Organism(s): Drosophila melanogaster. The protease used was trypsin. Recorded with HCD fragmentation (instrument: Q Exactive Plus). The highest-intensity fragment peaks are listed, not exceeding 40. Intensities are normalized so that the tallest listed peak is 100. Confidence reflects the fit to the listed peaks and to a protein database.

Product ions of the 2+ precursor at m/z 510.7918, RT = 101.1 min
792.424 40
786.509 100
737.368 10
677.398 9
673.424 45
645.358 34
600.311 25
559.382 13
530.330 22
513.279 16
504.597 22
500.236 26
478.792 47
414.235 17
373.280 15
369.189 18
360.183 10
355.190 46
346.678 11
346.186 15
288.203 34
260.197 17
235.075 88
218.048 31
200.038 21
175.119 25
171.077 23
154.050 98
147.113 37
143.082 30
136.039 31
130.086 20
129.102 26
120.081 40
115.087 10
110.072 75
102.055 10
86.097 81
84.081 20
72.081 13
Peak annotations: imm. V = 72.081 | imm. K-NH3 = 84.081 | imm. L/I = 86.097 | y1-H2O = 129.102 | y1-NH3 = 130.086 | y1 = 147.113 | b2-CH4SO = 171.077 | b2 = 235.075 | y2 = 260.197 | y3 = 373.280 | internal INSV = 414.235 | precursor-CH4SO^2 = 478.792 | y5 = 559.382 | y6 = 673.424 | y7 = 786.509
Candidate sequences: {"SM(+15.99)INSVLLK": 0.99}
Calculated mass: 1019.5685 Da | Error: +0.5 ppm | Share of listed intensity explained: 44% | Protein: Nuclear pore complex protein Nup205 (Nup205, Q8IQV9) | Neutral mass: 1019.569 Da